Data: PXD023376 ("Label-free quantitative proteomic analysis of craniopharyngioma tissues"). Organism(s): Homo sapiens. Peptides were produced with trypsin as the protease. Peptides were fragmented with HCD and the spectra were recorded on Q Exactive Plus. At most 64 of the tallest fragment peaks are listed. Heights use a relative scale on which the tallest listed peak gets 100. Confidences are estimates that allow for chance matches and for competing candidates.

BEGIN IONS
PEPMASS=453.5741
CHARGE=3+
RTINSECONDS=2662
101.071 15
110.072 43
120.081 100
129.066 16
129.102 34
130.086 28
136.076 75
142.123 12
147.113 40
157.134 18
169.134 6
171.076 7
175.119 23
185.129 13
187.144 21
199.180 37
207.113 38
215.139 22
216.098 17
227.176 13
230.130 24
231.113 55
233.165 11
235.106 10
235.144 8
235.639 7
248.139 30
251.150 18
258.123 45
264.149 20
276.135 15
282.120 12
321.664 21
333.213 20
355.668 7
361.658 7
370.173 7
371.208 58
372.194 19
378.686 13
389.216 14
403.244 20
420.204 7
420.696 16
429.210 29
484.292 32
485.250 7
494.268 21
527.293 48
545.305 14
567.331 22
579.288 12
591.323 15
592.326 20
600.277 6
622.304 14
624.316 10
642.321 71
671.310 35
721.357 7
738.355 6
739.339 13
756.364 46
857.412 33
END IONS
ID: QFLLTNN(+0.98)GHSVK (0.99)
Modifications: deamidation on N7
Theoretical neutral mass: 1357.6990 Da
Precursor mass error: +1.1 ppm
Share of listed intensity explained: 64%
Bonds covered: 9 of 11
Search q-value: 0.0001
Precursor neutral mass: 1357.700 Da
Residues the ladder does not order: Q1-F2, S10-V11
What each peak is: 101.071 (a1) | 110.072 (immonium H) | 120.081 (immonium F) | 129.102 (y1-H2O) | 130.086 (y1-NH3) | 147.113 (y1) | 187.144 (internal LT-CO) | 199.180 (internal LL-CO) | 215.139 (internal LT) | 216.098 (internal TN) | 227.176 (internal LL) | 235.639 (y4(2+)) | 248.139 (a2) | 258.123 (b2-H2O) | 264.149 (y5(2+)) | 276.135 (b2) | 282.120 (internal GHS) | 321.664 (y6(2+)) | 333.213 (y3) | 370.173 (y7-NH3(2+)) | 371.208 (b3-H2O) | 372.194 (b3-NH3) | 378.686 (y7(2+)) | 389.216 (b3) | 420.204 (y8-H2O(2+)) | 420.696 (y8-NH3(2+)) | 429.210 (y8(2+)) | 484.292 (b4-H2O) | 527.293 (y5) | 624.316 (y6-H2O) | 642.321 (y6) | 738.355 (y7-H2O) | 739.339 (y7-NH3) | 756.364 (y7) | 857.412 (y8)